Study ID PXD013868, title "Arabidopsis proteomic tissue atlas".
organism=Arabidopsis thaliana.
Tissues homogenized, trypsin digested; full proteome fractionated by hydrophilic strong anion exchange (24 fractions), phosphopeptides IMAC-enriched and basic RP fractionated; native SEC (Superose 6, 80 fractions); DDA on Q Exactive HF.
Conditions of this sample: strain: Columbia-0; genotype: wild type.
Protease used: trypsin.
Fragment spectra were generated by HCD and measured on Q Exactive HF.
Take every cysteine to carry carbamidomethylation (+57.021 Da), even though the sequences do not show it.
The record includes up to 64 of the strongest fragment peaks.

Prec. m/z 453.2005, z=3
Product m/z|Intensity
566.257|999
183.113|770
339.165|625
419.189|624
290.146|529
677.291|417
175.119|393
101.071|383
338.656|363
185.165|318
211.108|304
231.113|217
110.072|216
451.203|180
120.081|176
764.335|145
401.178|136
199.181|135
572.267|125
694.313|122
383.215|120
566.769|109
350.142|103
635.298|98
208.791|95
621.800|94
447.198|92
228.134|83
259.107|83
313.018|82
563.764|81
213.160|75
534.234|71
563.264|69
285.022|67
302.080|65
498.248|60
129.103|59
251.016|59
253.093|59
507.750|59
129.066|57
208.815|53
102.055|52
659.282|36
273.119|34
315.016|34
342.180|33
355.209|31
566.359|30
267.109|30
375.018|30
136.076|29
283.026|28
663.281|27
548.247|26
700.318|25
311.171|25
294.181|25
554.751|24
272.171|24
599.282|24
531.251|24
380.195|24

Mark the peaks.
175.119 -> y1; 272.171 -> y2; 534.234 -> y4; 663.281 -> y5; 764.335 -> y6; 253.093 -> b2; 350.142 -> b3; 447.198 -> b4; 355.209 -> y3-CH4SO; 259.107 -> y4-NH3 2+; 599.282 -> y5-CH4SO; 677.291 -> b6-H2O; 102.055 -> imm. E; 110.072 -> imm. H; 120.081 -> imm. F

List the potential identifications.
HDPPFTEDM[Oxidation]PR
Est. probability: 99%